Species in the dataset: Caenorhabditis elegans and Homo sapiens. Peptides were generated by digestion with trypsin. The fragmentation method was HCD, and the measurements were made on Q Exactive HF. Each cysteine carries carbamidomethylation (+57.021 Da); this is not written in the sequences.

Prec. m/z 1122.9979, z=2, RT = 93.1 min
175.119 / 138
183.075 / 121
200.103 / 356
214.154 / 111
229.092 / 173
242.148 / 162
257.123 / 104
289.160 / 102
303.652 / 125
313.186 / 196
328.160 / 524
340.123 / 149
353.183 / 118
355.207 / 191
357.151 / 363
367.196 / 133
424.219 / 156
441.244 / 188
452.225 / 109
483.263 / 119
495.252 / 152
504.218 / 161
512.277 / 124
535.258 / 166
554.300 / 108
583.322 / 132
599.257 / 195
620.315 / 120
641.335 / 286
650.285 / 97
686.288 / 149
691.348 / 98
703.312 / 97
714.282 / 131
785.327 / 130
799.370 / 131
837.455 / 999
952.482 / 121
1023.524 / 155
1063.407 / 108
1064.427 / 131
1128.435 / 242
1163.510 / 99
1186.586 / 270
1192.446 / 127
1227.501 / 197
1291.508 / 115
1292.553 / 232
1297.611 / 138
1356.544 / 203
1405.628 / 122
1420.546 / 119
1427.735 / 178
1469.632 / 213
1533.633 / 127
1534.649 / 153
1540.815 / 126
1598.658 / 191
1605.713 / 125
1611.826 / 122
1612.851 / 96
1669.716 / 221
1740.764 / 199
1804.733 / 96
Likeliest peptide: AQQLAAELEVEM(ox)MADM(ox)YNR (confidence 0.50) or AQQLAAELEVEMM(ox)ADM(ox)YNR (confidence 0.45)
The site of the modification is ambiguous.
Protein match: Mitochondrial import inner membrane translocase subunit Tim10 (TIMM10, P62072); Location: 6-24; Taxon: Homo sapiens
Explained peaks for the first candidate:
b3 328.160
b2 200.103
y9-CH4SO 1128.435
y14-CH4SO 1669.716
y12-CH4SO 1469.632
y11-CH4SO 1356.544
y10-CH4SO 1227.501
int. QLA 313.186
y4 599.257
b4 441.244
y4-CH4SO 535.258
b4-NH3 424.219
y12 iso1 1534.649
b5-NH3 495.252
y1 175.119
b6 583.322
y5 714.282
y6 785.327
y12 1533.633
y9 1192.446
b5 512.277
b2-NH3 183.075
y11 1420.546
y10 1291.508
y3 452.225
y8 1063.407
y2 289.160
y5-CH4SO 650.285
y15 1804.733